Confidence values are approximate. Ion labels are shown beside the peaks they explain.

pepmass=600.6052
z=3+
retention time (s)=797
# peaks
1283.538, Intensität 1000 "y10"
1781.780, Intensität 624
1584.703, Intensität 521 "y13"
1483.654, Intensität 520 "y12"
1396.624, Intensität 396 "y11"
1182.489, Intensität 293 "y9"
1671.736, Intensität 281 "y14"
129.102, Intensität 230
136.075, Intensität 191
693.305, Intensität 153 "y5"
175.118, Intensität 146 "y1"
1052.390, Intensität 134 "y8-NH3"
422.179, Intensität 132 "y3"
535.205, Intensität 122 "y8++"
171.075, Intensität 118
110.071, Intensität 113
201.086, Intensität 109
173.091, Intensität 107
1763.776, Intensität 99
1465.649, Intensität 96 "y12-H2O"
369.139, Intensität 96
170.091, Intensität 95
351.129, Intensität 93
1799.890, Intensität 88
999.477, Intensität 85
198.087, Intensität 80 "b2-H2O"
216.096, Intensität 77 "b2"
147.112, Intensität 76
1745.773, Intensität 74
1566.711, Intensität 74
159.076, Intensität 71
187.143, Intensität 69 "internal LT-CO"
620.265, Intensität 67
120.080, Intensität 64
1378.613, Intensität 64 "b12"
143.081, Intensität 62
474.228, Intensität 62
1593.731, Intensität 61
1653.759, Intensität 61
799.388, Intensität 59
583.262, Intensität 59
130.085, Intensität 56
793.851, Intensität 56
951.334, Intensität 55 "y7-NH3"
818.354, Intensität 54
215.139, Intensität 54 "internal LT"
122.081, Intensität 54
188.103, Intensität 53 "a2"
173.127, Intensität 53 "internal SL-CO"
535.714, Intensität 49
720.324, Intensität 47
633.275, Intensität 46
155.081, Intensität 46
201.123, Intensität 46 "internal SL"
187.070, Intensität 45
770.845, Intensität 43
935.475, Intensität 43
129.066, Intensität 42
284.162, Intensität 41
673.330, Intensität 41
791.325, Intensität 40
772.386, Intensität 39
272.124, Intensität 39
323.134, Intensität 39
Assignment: QSTSLTLTC[+57.0215]DRDC[+57.0215]SR (confidence 99%)
Modified residues: carbamidomethylation on C9 and carbamidomethylation on C13
Elemental formula: C68H118N24O29S2
Calculated monoisotopic mass: 1798.7938 Da
Precursor error: -0.0 ppm
Explained intensity: 54%
Bond coverage: 10 of 14
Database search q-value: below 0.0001
Species: Mus musculus
Neutral mass: 1798.794 Da

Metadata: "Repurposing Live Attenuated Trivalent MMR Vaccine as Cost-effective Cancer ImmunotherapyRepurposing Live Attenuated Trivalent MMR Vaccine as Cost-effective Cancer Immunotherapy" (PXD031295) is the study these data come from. The analysed material came from Mus musculus. Conditions of this sample: strain: Hepa 1-6 syngeneic tumor; material: tumor tissue, formalin-fixed paraffin-embedded. Protease: trypsin. MS/MS acquired on Orbitrap Exploris 480.